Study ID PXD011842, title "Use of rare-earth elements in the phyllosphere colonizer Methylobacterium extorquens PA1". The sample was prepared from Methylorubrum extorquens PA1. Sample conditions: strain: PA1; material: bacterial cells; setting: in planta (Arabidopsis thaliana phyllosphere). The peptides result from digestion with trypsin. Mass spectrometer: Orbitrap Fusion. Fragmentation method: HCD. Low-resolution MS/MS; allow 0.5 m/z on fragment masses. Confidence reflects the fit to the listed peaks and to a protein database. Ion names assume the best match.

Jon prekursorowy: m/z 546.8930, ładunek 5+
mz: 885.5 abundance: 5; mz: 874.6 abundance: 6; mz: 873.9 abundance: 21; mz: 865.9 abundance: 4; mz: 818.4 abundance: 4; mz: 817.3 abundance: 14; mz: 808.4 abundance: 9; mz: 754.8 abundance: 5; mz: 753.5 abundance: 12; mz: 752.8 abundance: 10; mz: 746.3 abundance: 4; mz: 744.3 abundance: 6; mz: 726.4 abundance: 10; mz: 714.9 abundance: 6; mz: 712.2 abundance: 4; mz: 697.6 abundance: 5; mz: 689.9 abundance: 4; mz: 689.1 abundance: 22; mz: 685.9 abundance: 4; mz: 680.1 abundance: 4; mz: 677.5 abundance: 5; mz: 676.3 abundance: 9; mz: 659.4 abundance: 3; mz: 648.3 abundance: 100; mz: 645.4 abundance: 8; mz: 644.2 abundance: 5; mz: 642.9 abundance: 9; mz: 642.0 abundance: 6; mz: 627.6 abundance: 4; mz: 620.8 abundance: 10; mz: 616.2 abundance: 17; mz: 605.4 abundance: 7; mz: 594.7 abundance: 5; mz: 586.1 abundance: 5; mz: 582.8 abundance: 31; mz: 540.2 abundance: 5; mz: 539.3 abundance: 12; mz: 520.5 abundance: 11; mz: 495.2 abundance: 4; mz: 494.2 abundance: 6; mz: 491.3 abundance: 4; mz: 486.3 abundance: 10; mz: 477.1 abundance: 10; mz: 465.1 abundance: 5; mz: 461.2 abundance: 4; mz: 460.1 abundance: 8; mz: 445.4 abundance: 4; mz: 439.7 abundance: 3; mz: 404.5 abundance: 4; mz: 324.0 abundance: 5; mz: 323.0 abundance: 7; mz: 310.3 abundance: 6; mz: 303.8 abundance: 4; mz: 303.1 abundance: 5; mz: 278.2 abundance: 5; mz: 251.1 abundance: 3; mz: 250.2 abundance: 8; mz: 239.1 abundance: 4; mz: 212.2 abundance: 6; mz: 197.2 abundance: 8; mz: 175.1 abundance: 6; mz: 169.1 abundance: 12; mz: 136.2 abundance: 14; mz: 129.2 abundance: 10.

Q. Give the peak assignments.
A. 175.1: y1; 303.1: y3; 689.1: y12++; 752.8: y13++; 817.3: y14++; 873.9: y15++; 582.8: y15+++; 648.3: y17+++; 278.2: b2; 477.1: b4; 605.4: b5; 676.3: b6; 645.4: b17+++; 250.2: a2; 136.2: imm Y; 677.5: b6 iso1

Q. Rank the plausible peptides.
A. NYAQQALPVLQQHYAHAQRLPGAR [secure]

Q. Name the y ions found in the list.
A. y1, y3, y12, y13, y14, y15 and y17.

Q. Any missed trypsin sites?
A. Number missed: 1, directly after R19.

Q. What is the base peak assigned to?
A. The signal at m/z 648.3 is annotated y17+++: the last 17 residues (PVLQQHYAHAQRLPGAR), charge 3+.

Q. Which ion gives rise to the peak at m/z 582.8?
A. The peak at m/z 582.8 comes from y15+++, that is, the last 15 residues (LQQHYAHAQRLPGAR), charge 3+.